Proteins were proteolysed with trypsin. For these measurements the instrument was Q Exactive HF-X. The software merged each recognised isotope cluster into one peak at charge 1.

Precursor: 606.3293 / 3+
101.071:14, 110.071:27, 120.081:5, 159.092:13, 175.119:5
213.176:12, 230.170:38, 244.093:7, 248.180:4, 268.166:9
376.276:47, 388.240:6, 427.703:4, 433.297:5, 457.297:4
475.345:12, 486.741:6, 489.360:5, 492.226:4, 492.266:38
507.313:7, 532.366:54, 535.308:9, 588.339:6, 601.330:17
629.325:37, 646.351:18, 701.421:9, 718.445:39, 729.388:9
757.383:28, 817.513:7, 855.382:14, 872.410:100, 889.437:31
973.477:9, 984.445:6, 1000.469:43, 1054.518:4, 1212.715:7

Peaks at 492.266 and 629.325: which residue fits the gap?
The separation is 137.059, consistent with histidine (H) at residue mass 137.059.

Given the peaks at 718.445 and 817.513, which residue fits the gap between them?
Between the peaks lies a gap of 99.068, matching valine (V), for which the residue mass is 99.068.

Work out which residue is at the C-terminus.
K = lysine.

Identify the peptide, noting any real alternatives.
(tmt)-FDHQDQVWGVK(tmt) (confidence 99%)

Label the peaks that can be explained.
b5 872.410; y3 532.366; y1 376.276; b6 1000.469; y4 718.445; cleaved tag 230.170; b2 492.266; b3 629.325; b4 757.383; H immonium 110.071; a3 601.330; Q immonium 101.071; b5-NH3 855.382; W immonium 159.092; y2 475.345; y4-NH3 701.421; a4 729.388; int QD 244.093; y5 817.513; F immonium 120.081; b6-NH3^2+ 492.226; b5-H2O^2+ 427.703